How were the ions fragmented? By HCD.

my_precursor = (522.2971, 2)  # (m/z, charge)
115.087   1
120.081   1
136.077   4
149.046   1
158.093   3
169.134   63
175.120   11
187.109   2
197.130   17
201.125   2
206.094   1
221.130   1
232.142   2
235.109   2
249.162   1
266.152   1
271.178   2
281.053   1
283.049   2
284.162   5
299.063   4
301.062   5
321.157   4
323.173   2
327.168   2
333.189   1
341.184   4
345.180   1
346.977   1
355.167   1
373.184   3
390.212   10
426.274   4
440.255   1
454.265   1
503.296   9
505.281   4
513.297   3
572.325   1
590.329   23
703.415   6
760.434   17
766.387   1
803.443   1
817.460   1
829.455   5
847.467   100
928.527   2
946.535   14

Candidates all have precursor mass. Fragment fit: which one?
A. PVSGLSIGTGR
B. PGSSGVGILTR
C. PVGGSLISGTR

It is A, PVSGLSIGTGR. Series b and y, matched ions: 14 for A, 2 for B and 5 for C.

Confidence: firm
Fragment annotation:
175.120  y(1)+ +R
232.142  y(2)+ +G
333.189  y(3)+ +T
390.212  y(4)+ +G
503.296  y(5)+ +I
590.329  y(6)+ +S
703.415  y(7)+ +L
760.434  y(8)+ +G
847.467  y(9)+ +S
946.535  y(10)+ +V
197.130  b(2)+ +PV
284.162  b(3)+ +S
341.184  b(4)+ +G
454.265  b(5)+ +L
158.093  y(1)-NH3+
373.184  y(4)-NH3+
829.455  y(9)-H2O+
928.527  y(10)-H2O+
266.152  b(3)-H2O+
323.173  b(4)-H2O+
169.134  a(2)+
426.274  a(5)+
513.297  precursor-H2O++
187.109  int(VS)
201.125  int(LS)
345.180  int(SGLS)